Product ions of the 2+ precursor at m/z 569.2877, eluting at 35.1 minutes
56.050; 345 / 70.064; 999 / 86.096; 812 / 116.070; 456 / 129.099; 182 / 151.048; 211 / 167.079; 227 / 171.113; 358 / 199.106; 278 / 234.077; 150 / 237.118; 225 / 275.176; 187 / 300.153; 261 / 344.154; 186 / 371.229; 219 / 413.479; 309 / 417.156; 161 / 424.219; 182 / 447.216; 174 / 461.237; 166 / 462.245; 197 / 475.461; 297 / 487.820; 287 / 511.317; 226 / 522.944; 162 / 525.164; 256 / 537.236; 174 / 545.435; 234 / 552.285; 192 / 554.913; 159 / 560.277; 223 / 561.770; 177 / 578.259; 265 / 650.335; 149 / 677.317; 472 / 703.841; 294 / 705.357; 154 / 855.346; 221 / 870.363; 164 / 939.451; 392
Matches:
1. PTYVVMNGEK (moderate, 65%)
Assignments: 70.064 immonium P, 677.317 y6, 939.451 y8, 171.113 a2, 199.106 b2, 578.259 y5, 560.277 precursor-H2O^2, 344.154 b3-H2O, 447.216 y4, 461.237 b4

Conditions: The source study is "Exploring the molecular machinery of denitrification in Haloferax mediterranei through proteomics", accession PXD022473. The biological source of the sample is Haloferax mediterranei ATCC 33500. Recorded for this sample: strain: R-4 (ATCC 33500); material: membrane fraction (detergent micelles); genotype: wild type; treatment: anaerobic with 50 mM nitrate (denitrifying); time: 6 days anaerobic incubation; medium: 20% salt water with 0.5% yeast extract; extract: Triton X-100 solubilised membrane proteins; method: reversed-phase peptide LC, positive ESI QTOF, Auto MS/MS. Enzyme: trypsin. The technique used to fragment the peptides was CID.